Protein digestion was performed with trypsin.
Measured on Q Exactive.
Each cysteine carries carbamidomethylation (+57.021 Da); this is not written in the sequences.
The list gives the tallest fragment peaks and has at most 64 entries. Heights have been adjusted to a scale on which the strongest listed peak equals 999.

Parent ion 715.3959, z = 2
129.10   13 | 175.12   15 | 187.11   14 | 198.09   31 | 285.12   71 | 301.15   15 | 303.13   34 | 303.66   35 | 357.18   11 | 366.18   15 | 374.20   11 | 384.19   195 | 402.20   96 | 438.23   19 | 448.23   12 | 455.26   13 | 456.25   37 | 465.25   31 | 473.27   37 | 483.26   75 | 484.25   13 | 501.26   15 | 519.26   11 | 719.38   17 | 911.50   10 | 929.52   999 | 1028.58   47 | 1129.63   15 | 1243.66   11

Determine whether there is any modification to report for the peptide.
Negative.

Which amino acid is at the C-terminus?
Residue: arginine (R).

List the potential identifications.
VSNTVPLTVAWSR
Posterior probability: 99%
Next best: none found

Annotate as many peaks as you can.
929.52,y8+
384.19,b4-H2O+
402.20,b4+
483.26,b5-H2O+
285.12,int SNT-H2O
1028.58,y9+
473.27,a5+
303.13,int SNT
719.38,y6+
301.15,b3+
501.26,b5+
1129.63,y10+
175.12,y1+
187.11,b2+
484.25,b5-NH3+
448.23,y3+
374.20,a4+
1243.66,y11+
519.26,y4+
911.50,b9+

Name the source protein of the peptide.
Outer membrane protein assembly factor BamA (yaeT, A0AA88Z1Q7, Burkholderia cepacia), residues 563 to 575; the same sequence is also encoded elsewhere (other genes: 2).

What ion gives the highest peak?
For m/z 929.52, the assignment is y8+: the last 8 residues (PLTVAWSR), charge 1+.

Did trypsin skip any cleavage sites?
Zero missed sites.